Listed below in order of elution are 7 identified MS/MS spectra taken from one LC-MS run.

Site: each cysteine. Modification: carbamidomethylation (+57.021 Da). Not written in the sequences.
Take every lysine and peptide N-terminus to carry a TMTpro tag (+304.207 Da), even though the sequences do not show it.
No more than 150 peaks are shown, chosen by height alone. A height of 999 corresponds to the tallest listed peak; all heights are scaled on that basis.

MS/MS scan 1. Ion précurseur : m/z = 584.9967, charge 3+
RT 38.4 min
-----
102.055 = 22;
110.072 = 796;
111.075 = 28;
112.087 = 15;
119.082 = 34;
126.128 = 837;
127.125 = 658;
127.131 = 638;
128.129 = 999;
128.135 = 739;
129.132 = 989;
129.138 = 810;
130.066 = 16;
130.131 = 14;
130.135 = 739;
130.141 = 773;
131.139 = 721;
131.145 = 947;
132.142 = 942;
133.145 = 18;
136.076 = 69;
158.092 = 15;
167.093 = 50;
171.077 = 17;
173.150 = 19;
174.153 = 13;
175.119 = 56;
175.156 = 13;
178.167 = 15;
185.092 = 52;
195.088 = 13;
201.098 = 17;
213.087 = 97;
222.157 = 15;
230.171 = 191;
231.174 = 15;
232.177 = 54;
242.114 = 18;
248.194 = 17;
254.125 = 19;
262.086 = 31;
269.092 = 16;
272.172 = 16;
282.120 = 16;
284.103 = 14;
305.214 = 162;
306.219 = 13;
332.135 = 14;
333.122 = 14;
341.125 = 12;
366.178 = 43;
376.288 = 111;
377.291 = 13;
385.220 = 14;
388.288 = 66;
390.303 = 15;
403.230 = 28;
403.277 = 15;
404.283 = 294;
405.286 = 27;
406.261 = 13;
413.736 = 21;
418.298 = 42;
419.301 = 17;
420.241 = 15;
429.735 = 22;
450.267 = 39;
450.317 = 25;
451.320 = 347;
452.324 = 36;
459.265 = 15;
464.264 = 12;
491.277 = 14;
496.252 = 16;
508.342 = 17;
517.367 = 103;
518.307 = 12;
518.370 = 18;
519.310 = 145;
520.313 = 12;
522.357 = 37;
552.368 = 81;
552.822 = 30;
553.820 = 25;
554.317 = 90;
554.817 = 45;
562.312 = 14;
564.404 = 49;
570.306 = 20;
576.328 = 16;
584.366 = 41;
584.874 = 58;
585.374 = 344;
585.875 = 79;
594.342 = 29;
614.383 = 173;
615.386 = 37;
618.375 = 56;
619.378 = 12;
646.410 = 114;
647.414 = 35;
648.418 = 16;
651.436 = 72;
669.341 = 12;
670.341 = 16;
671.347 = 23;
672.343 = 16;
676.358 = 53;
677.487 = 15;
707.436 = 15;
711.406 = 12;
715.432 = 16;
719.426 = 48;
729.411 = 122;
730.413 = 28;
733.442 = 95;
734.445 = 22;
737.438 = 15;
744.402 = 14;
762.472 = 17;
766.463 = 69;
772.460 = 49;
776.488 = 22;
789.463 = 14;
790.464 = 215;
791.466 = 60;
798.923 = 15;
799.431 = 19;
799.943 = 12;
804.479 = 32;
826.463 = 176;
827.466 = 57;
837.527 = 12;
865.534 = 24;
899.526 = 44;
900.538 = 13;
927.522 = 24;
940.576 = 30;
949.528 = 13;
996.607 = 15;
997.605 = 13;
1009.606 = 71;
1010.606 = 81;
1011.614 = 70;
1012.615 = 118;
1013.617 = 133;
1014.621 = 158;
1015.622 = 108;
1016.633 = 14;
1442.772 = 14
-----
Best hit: VIESGHPDYK, probability 99%
Monoisotopic mass: 1751.9703 Da
Bonds covered: 9 of 9
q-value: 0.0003
Peak assignments: 102.055 Imm-E | 110.072 Imm-H | 111.075 Imm-H M+1 | 126.128 reporter ion | 127.125 reporter ion | 127.131 reporter ion | 128.129 reporter ion | 128.135 reporter ion | 129.132 reporter ion | 129.138 reporter ion | 130.131 reporter ion | 130.135 reporter ion | 130.141 reporter ion | 131.139 reporter ion | 131.145 reporter ion | 132.142 reporter ion | 133.145 reporter ion | 136.076 Imm-Y | 167.093 int. GH-28 | 185.092 int. PD-28 | 195.088 int. GH | 213.087 int. PD | 282.120 int. SGH | 305.214 intact tag | 306.219 intact tag M+1 | 376.288 a1 | 377.291 a1 M+1 | 404.283 b1 | 405.286 b1 M+1 | 413.736 y4^2+ | 451.320 y1 | 452.324 y1 M+1 | 464.264 b6^2+ | 517.367 b2 | 518.370 b2 M+1 | 570.306 b8^2+ | 614.383 y2 | 615.386 y2 M+1 | 646.410 b3 | 647.414 b3 M+1 | 648.418 b3 M+2 | 711.406 y3-18 | 715.432 b4-18 | 729.411 y3 | 730.413 y3 M+1 | 733.442 b4 | 734.445 b4 M+1 | 762.472 a5 | 772.460 b5-18 | 790.464 b5 | 791.466 b5 M+1 | 826.463 y4 | 827.466 y4 M+1 | 899.526 a6 | 927.522 b6

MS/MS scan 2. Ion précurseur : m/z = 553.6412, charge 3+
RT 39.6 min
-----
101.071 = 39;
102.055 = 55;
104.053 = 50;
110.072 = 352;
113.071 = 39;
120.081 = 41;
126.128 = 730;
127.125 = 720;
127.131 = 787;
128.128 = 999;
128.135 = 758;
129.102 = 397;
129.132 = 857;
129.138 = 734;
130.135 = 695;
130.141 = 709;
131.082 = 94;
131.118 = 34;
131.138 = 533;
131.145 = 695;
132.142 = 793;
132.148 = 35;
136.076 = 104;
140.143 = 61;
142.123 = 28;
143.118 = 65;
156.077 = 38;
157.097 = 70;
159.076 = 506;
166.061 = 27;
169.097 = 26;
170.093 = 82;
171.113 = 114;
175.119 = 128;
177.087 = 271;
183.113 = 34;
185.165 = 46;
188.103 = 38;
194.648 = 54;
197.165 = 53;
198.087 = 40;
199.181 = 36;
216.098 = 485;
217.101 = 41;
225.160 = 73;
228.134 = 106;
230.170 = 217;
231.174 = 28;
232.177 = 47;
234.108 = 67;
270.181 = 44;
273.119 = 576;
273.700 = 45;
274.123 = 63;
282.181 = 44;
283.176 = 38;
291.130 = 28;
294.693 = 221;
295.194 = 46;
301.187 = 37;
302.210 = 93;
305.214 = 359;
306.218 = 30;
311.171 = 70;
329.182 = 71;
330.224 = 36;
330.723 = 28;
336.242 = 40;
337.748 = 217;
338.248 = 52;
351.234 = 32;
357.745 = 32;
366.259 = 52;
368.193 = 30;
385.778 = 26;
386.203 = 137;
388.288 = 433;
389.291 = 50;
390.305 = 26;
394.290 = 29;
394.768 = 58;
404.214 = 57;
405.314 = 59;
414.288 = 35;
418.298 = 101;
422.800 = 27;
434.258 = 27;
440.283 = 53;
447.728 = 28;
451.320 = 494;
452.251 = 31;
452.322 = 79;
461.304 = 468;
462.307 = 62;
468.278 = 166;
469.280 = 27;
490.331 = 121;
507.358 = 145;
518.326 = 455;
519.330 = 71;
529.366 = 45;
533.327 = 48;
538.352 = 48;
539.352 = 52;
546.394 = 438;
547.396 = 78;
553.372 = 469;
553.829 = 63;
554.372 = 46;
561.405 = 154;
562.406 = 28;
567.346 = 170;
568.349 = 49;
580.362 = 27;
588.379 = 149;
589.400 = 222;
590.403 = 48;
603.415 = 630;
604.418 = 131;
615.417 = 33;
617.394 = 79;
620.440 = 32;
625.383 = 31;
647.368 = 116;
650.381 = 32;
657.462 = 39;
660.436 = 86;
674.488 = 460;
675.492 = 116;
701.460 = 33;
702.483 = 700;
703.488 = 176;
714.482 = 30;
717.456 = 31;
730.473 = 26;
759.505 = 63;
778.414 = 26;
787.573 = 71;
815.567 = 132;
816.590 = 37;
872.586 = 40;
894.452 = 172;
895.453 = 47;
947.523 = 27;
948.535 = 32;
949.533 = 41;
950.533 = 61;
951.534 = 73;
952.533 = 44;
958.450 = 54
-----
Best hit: YVM[Oxidation]EDIHK, probability 95%
Monoisotopic mass: 1657.8995 Da
Bonds covered: 5 of 7
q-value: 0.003
Peak assignments: 102.055 Imm-E | 104.053 Imm-M | 110.072 Imm-H | 126.128 reporter ion | 127.125 reporter ion | 127.131 reporter ion | 128.128 reporter ion | 128.135 reporter ion | 129.132 reporter ion | 129.138 reporter ion | 130.135 reporter ion | 130.141 reporter ion | 131.138 reporter ion | 131.145 reporter ion | 132.142 reporter ion | 132.148 reporter ion | 136.076 Imm-Y | 294.693 y2^2+ | 295.194 y2^2+ M+1 | 305.214 intact tag | 306.218 intact tag M+1 | 351.234 y3^2+ | 440.283 a1 | 451.320 y1 | 452.322 y1 M+1 | 468.278 b1 | 469.280 b1 M+1 | 539.352 a2 | 567.346 b2 | 568.349 b2 M+1 | 588.379 y2 | 650.381 b3-64 | 701.460 y3 | 894.452 b5-64 | 895.453 b5-64 M+1 | 958.450 b5

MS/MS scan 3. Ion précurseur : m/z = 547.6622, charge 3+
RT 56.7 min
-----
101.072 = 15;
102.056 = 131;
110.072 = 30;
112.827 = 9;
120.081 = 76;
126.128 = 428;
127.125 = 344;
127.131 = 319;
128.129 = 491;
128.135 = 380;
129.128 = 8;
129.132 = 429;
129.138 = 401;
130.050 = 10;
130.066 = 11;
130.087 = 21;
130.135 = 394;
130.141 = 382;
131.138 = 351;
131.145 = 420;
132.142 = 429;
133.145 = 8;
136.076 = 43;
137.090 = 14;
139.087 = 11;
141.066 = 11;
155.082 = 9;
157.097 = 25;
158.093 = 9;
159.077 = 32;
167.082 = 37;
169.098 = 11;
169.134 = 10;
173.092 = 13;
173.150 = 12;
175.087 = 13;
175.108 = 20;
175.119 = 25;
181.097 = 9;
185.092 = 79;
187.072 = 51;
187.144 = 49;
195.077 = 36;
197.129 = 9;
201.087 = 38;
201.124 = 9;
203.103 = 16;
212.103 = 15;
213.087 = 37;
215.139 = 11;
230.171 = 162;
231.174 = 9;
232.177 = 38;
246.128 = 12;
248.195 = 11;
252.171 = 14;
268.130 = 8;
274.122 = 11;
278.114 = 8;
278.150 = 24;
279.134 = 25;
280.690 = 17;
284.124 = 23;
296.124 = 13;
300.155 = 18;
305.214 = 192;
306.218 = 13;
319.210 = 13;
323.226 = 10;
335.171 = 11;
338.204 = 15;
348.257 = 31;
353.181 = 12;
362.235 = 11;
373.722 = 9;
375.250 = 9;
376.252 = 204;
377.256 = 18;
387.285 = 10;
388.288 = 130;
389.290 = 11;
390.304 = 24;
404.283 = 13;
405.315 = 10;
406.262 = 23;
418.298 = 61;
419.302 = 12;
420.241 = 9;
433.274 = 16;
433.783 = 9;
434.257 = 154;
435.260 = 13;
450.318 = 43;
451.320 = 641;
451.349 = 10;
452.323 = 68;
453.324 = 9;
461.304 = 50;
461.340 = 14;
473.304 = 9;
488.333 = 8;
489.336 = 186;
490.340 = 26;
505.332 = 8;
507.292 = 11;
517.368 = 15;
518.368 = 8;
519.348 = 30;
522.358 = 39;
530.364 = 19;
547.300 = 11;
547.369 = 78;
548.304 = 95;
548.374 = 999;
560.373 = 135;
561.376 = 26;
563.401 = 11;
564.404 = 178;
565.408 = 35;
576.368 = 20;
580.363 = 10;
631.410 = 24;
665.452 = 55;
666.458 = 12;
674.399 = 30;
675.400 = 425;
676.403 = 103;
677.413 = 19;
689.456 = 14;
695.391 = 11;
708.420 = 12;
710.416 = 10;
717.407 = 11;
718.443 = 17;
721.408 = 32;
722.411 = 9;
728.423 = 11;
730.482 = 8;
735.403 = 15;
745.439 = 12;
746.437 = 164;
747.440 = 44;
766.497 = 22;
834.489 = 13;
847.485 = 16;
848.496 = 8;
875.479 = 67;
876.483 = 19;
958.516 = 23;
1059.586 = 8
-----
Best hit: ALADAETTIK, probability 99%
Monoisotopic mass: 1639.9642 Da
Bonds covered: 9 of 9
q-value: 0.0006
Peak assignments: 102.056 Imm-E | 126.128 reporter ion | 127.125 reporter ion | 127.131 reporter ion | 128.129 reporter ion | 128.135 reporter ion | 129.128 reporter ion | 129.132 reporter ion | 129.138 reporter ion | 130.135 reporter ion | 130.141 reporter ion | 131.138 reporter ion | 131.145 reporter ion | 132.142 reporter ion | 133.145 reporter ion | 159.077 int. AD-28 | 173.092 int. AE-28 | 175.108 int. TT-28 | 185.092 int. TT-18 | 187.072 int. AD | 187.144 int. TI-28 | 197.129 int. TI-18 | 201.087 int. AE | 203.103 int. TT | 215.139 int. TI | 300.155 int. LAD | 305.214 intact tag | 306.218 intact tag M+1 | 348.257 a1 | 376.252 b1 | 377.256 b1 M+1 | 451.320 y1 | 452.323 y1 M+1 | 453.324 y1 M+2 | 461.340 a2 | 489.336 b2 | 490.340 b2 M+1 | 560.373 b3 | 561.376 b3 M+1 | 564.404 y2 | 565.408 y2 M+1 | 665.452 y3 | 666.458 y3 M+1 | 675.400 b4 | 676.403 b4 M+1 | 718.443 a5 | 728.423 b5-18 | 746.437 b5 | 747.440 b5 M+1 | 766.497 y4 | 847.485 a6 | 875.479 b6 | 876.483 b6 M+1 | 958.516 b7-18

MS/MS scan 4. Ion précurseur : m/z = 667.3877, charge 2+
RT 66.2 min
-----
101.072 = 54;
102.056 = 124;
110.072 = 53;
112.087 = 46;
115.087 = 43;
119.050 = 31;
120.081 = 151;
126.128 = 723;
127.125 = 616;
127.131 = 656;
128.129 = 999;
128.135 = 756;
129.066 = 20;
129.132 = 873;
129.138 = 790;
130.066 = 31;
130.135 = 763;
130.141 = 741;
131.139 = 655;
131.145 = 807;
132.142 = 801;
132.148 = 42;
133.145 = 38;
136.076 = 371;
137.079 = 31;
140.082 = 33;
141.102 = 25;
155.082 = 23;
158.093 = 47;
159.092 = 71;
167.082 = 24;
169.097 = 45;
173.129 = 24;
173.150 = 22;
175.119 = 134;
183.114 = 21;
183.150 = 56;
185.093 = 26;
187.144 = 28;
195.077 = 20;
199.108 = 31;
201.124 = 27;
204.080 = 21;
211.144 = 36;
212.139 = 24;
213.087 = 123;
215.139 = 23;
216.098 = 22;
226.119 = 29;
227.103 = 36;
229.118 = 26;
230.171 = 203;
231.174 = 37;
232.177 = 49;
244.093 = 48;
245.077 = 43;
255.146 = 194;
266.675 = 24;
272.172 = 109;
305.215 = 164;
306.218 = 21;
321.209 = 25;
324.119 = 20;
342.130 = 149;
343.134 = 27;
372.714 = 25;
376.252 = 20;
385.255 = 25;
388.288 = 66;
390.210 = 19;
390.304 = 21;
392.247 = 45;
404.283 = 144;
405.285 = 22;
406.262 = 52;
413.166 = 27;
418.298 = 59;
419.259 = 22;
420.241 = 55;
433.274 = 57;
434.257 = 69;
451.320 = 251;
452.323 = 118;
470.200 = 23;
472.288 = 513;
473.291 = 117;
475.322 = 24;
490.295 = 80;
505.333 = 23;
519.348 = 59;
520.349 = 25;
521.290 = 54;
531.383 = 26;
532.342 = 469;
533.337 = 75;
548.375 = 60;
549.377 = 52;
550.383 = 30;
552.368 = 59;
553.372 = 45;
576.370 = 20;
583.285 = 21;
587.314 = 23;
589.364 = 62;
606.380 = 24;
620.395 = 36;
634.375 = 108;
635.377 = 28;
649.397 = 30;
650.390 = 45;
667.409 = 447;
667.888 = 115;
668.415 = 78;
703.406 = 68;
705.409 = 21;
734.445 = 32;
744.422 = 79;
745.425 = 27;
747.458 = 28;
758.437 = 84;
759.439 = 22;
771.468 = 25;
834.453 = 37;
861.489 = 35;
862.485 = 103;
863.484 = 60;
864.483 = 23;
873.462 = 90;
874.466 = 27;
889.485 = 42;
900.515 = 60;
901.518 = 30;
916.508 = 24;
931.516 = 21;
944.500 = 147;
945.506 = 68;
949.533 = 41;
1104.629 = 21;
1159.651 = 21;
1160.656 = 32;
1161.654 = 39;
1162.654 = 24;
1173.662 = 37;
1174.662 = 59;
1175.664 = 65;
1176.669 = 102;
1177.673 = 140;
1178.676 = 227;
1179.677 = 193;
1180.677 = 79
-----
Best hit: ESLIDSLPR, probability 99%
Monoisotopic mass: 1332.7574 Da
Bonds covered: 8 of 8
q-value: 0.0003
Peak assignments: 102.056 Imm-E | 112.087 Imm-R-17 | 126.128 reporter ion | 127.125 reporter ion | 127.131 reporter ion | 128.129 reporter ion | 128.135 reporter ion | 129.132 reporter ion | 129.138 reporter ion | 130.135 reporter ion | 130.141 reporter ion | 131.139 reporter ion | 131.145 reporter ion | 132.142 reporter ion | 132.148 reporter ion | 133.145 reporter ion | 158.093 y1-17 | 175.119 y1 | 255.146 y2-17 | 272.172 y2 | 305.215 intact tag | 306.218 intact tag M+1 | 385.255 y3 | 406.262 a1 | 434.257 b1 | 472.288 y4 | 473.291 y4 M+1 | 521.290 b2 | 587.314 y5 | 606.380 a3 | 634.375 b3 | 635.377 b3 M+1 | 747.458 b4 | 862.485 b5 | 863.484 b5 M+1 | 864.483 b5 M+2 | 900.515 y8 | 901.518 y8 M+1 | 1159.651 b8

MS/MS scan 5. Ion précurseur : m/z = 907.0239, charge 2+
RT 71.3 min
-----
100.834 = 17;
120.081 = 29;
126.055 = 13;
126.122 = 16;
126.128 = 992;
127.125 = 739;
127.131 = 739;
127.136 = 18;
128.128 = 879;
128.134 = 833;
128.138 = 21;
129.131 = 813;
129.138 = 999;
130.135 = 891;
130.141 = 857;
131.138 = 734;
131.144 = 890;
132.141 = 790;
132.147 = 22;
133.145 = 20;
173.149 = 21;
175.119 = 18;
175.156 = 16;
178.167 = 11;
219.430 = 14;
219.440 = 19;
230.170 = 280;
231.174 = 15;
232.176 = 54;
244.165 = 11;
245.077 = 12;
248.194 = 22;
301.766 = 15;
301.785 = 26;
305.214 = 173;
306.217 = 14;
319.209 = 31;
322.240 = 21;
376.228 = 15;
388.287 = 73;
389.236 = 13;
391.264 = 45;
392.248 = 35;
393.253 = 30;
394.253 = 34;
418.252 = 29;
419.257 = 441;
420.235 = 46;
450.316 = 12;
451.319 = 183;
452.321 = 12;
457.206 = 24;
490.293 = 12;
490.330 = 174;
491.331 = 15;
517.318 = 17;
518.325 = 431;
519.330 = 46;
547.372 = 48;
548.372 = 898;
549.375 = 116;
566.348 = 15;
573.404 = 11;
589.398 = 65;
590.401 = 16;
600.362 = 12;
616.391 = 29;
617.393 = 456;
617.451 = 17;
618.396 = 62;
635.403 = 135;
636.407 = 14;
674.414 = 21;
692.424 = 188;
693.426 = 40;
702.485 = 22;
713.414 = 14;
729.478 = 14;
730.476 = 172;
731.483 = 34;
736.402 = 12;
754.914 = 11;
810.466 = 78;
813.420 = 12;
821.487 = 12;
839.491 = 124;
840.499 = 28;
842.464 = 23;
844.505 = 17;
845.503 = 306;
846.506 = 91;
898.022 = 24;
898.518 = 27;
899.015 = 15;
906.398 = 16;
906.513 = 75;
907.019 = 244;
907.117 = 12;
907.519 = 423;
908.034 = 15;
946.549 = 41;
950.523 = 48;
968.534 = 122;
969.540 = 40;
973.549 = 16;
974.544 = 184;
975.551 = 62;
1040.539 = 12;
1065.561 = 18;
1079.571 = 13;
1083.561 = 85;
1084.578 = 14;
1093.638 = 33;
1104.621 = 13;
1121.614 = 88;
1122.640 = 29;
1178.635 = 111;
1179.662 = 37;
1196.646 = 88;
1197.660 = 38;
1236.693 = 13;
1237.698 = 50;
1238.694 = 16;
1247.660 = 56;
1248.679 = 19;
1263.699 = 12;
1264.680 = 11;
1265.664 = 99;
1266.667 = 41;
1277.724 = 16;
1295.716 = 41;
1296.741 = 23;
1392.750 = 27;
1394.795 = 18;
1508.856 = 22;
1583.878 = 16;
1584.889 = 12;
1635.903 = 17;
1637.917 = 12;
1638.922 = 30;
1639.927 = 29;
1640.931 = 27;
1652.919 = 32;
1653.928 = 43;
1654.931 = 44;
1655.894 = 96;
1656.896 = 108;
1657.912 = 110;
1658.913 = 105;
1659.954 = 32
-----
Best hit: NVVLDEFGSPK, probability 99%
Monoisotopic mass: 1812.0278 Da
Bonds covered: 10 of 10
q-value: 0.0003
Peak assignments: 120.081 Imm-F | 126.122 reporter ion | 126.128 reporter ion | 127.125 reporter ion | 127.131 reporter ion | 127.136 reporter ion | 128.128 reporter ion | 128.134 reporter ion | 128.138 reporter ion | 129.131 reporter ion | 129.138 reporter ion | 130.135 reporter ion | 130.141 reporter ion | 131.138 reporter ion | 131.144 reporter ion | 132.141 reporter ion | 132.147 reporter ion | 133.145 reporter ion | 245.077 int. DE | 305.214 intact tag | 306.217 intact tag M+1 | 391.264 a1 | 419.257 b1 | 451.319 y1 | 452.321 y1 M+1 | 490.330 a2 | 491.331 a2 M+1 | 518.325 b2 | 519.330 b2 M+1 | 548.372 y2 | 549.375 y2 M+1 | 589.398 a3 | 590.401 a3 M+1 | 600.362 b3-17 | 617.393 b3 | 618.396 b3 M+1 | 635.403 y3 | 636.407 y3 M+1 | 674.414 y4-18 | 692.424 y4 | 693.426 y4 M+1 | 702.485 a4 | 730.476 b4 | 731.483 b4 M+1 | 821.487 y5-18 | 839.491 y5 | 840.499 y5 M+1 | 845.503 b5 | 846.506 b5 M+1 | 898.022 precursor-18^2+ | 898.518 precursor-18^2+ M+1 | 899.015 precursor-18^2+ M+2 | 907.019 precursor^2+ | 907.519 precursor^2+ M+1 | 946.549 a6 | 950.523 y6-18 | 968.534 y6 | 969.540 y6 M+1 | 974.544 b6 | 975.551 b6 M+1 | 1083.561 y7 | 1121.614 b7 | 1178.635 b8 | 1196.646 y8 | 1197.660 y8 M+1 | 1247.660 b9-18 | 1265.664 b9 | 1266.667 b9 M+1 | 1295.716 y9

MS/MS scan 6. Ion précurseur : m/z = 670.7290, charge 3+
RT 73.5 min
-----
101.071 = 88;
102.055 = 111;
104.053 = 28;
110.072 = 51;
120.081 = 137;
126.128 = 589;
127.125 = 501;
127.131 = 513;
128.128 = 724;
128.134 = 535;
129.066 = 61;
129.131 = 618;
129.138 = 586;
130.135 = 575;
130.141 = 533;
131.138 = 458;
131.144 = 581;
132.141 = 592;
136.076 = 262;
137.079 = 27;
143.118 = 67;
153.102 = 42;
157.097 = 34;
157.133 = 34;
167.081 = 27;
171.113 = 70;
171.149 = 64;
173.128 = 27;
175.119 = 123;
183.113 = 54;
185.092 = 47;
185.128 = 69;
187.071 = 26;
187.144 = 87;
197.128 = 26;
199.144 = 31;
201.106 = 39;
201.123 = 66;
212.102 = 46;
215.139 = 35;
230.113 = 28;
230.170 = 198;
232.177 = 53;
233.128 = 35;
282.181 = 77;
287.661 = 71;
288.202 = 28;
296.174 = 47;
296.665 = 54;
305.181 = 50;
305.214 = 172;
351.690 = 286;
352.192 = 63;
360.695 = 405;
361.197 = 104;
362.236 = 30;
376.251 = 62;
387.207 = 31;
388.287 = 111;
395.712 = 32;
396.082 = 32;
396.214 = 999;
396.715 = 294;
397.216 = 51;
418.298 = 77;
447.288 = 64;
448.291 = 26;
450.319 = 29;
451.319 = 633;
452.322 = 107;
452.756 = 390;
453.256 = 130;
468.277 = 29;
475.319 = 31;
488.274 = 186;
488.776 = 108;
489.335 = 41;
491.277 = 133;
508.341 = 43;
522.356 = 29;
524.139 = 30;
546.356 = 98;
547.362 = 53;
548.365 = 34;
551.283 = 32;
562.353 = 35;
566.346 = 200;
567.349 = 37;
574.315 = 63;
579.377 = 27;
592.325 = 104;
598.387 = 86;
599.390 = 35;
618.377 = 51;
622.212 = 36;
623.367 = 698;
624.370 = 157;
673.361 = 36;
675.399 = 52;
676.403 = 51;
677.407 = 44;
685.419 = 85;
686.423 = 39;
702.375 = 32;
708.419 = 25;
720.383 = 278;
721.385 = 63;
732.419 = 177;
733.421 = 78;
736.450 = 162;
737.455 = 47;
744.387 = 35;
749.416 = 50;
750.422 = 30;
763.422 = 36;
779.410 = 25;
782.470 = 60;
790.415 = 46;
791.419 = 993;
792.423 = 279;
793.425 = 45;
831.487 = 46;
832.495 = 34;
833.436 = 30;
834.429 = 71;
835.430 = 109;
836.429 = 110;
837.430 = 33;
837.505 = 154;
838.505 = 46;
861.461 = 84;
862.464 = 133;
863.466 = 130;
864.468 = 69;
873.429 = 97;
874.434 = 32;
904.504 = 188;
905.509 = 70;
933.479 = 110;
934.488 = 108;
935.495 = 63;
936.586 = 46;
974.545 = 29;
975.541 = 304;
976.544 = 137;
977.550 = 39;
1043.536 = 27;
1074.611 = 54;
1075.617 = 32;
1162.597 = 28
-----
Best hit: GETQALAVVTLGDK, probability 99%
Monoisotopic mass: 2009.1654 Da
Bonds covered: 13 of 13
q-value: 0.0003
Peak assignments: 101.071 Imm-Q | 102.055 Imm-E | 126.128 reporter ion | 127.125 reporter ion | 127.131 reporter ion | 128.128 reporter ion | 128.134 reporter ion | 129.131 reporter ion | 129.138 reporter ion | 130.135 reporter ion | 130.141 reporter ion | 131.138 reporter ion | 131.144 reporter ion | 132.141 reporter ion | 305.214 intact tag | 362.236 b1 | 451.319 y1 | 452.322 y1 M+1 | 491.277 b2 | 566.346 y2 | 567.349 y2 M+1 | 574.315 b3-18 | 592.325 b3 | 623.367 y3 | 624.370 y3 M+1 | 702.375 b4-18 | 720.383 b4 | 721.385 b4 M+1 | 736.450 y4 | 737.455 y4 M+1 | 763.422 a5 | 791.419 b5 | 792.423 b5 M+1 | 793.425 b5 M+2 | 837.505 y5 | 838.505 y5 M+1 | 904.504 b6 | 905.509 b6 M+1 | 975.541 b7 | 976.544 b7 M+1 | 977.550 b7 M+2 | 1074.611 b8 | 1075.617 b8 M+1

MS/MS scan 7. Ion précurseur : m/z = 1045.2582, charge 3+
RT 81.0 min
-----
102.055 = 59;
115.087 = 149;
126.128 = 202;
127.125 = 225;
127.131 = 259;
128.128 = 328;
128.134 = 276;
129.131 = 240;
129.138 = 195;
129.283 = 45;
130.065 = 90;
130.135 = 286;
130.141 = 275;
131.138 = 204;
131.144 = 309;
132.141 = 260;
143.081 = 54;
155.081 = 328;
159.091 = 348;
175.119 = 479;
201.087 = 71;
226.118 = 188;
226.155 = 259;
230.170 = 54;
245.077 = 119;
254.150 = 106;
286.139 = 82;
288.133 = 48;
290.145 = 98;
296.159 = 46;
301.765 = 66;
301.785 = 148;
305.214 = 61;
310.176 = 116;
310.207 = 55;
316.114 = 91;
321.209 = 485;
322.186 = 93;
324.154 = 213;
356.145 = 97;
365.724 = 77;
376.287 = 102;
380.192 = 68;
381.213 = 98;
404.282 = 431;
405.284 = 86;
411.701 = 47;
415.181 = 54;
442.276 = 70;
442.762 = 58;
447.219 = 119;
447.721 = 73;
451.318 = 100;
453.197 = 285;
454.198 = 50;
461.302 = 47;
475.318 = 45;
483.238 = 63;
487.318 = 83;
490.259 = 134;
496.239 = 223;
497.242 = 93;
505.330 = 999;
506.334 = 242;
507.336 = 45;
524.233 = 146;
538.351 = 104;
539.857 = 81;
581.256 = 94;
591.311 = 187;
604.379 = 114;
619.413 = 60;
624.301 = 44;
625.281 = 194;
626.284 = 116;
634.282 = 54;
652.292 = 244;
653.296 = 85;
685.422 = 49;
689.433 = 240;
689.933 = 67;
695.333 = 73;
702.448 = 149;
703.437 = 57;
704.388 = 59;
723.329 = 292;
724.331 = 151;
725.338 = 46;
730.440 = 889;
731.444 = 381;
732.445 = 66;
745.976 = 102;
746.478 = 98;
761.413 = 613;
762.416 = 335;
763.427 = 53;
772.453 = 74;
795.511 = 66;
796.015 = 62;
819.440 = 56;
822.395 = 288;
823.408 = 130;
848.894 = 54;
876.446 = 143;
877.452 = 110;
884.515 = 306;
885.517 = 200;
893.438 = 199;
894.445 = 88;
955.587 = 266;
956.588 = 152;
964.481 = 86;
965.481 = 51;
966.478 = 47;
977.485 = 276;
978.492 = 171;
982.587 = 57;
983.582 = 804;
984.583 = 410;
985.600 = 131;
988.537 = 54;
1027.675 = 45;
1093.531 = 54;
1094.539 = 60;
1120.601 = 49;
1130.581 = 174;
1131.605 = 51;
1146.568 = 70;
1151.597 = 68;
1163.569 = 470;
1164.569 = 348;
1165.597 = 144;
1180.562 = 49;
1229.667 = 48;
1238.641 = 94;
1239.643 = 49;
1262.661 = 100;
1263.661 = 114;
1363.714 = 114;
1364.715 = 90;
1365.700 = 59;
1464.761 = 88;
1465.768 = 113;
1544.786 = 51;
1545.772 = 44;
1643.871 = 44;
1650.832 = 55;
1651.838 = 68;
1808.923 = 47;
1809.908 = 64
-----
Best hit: KLLDELGIVAEDVPVDEFTPLGR, probability 90%
Monoisotopic mass: 3132.7568 Da
Bonds covered: 10 of 22
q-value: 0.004
Peak assignments: 102.055 Imm-E | 126.128 reporter ion | 127.125 reporter ion | 127.131 reporter ion | 128.128 reporter ion | 128.134 reporter ion | 129.131 reporter ion | 129.138 reporter ion | 130.135 reporter ion | 130.141 reporter ion | 131.138 reporter ion | 131.144 reporter ion | 132.141 reporter ion | 175.119 y1 | 305.214 intact tag | 442.276 y4 | 539.857 b4^2+ | 604.379 b5^2+ | 689.433 b7^2+ | 689.933 b7^2+ M+1 | 745.976 b8^2+ | 746.478 b8^2+ M+1 | 795.511 b9^2+ | 796.015 b9^2+ M+1 | 819.440 y7 | 1130.581 y10 | 1229.667 y11

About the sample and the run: Biological source: Arabidopsis thaliana. Conditions of this sample: material: seedlings; medium: MS solid medium. Enzyme: trypsin. The measurements used Q Exactive HF as the mass spectrometer and HCD for fragmentation.